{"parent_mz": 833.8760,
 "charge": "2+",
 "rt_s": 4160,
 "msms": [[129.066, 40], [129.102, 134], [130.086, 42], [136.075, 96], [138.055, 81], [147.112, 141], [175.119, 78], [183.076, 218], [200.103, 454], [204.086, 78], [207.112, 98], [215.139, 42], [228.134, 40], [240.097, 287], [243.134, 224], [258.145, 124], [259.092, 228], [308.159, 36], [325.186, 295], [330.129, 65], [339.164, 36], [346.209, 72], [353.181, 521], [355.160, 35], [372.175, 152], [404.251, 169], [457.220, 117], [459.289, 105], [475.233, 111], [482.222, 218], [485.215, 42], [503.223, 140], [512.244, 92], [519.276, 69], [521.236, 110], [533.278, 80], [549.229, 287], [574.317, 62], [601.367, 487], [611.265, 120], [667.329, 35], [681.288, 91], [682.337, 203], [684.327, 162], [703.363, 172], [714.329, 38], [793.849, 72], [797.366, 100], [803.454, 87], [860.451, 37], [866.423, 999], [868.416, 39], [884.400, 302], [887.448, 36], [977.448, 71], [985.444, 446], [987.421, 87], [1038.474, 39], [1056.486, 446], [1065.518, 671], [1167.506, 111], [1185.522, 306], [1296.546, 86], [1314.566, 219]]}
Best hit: [Gln->pyro-Glu]-QQIEEATSDYDKEK
Estimated probability: 0.99
Lower-ranked matches: n/a
PTMs: cyclisation to pyroglutamate on the N-terminus
Chemical formula: C70H107N17O30
Calculated monoisotopic mass: 1665.7370 Da
Precursor mass error: +0.3 ppm
Intensity explained: 49%
Bonds covered: 11 of 13
From protein: Chaperonin GroEL 1 (groEL1, Q9KNR7)
Identified fragments:
  353.181 b3
  985.444 y8
  1056.486 y9
  1185.522 y10
  884.400 y7
  325.186 a3
  240.097 b2
  259.092 internal EE
  243.134 internal IE
  1314.566 y11
  482.222 b4
  682.337 y5
  404.251 y3
  372.175 internal IEE
  147.112 y1
  129.102 y1-H2O
  258.145 y2-H2O
  611.265 b5
  1167.506 y10-H2O
  797.366 y6
  136.075 immonium Y
  1296.546 y11-H2O
  519.276 y4
  330.129 internal EEA
  215.139 internal IE-CO
  130.086 y1-NH3
  1038.474 y9-H2O
  714.329 y12^2

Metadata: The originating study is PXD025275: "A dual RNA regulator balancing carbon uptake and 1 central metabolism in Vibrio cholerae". The sample was prepared from Vibrio cholerae O1 biovar El Tor str. N16961. The sample: material: cell lysate immunoprecipitate; genotype: wild type with SPA-tagged vcdP over-expression plasmid; treatment: anti-FLAG pull-down; medium: LB; time: mid-log phase. The digest was prepared with trypsin. Instrument used: Q Exactive Plus. Fragmentation used: HCD.